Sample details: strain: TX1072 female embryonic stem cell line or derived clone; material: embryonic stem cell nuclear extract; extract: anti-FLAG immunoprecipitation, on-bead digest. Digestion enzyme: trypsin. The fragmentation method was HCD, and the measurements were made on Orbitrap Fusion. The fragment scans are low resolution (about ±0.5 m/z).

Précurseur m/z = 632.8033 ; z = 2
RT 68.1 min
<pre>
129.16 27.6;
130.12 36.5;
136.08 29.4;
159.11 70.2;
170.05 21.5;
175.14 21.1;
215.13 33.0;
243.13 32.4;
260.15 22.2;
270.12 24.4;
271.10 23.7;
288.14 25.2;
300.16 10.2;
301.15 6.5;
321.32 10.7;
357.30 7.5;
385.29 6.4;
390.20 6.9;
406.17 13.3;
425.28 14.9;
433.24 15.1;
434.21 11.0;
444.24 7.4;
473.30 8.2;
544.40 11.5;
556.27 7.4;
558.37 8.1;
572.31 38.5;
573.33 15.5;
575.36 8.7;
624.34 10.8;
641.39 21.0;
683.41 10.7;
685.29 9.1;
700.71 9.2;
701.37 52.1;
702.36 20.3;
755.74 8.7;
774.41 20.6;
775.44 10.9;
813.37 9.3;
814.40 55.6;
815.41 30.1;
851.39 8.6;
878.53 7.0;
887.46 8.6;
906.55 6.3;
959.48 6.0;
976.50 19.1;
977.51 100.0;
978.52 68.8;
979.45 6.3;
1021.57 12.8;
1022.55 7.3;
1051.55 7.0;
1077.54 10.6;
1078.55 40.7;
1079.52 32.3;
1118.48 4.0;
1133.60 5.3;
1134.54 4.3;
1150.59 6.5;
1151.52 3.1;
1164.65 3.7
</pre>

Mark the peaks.
y1 +R at 175.14, y3 +YS at 425.28, y4 +F at 572.31, y5 +E at 701.37, y6 +L at 814.40, y7 +Y at 977.51, y8 +T at 1078.55, b2 +WT at 288.14, y5-H2O at 683.41, y7-H2O at 959.48, b2-H2O at 270.12, b3-H2O at 433.24, a2 at 260.15, Imm-Y at 136.08, y4 iso1 at 573.33, y5 iso1 at 702.36, y6 iso1 at 815.41, y7 iso1 at 978.52, y8 iso1 at 1079.52

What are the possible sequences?
WTYLEFYSR 0.99

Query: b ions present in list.
b2.

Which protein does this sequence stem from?
Unconventional myosin-Va (Myo5c, E9Q1F5), residues 690 to 698.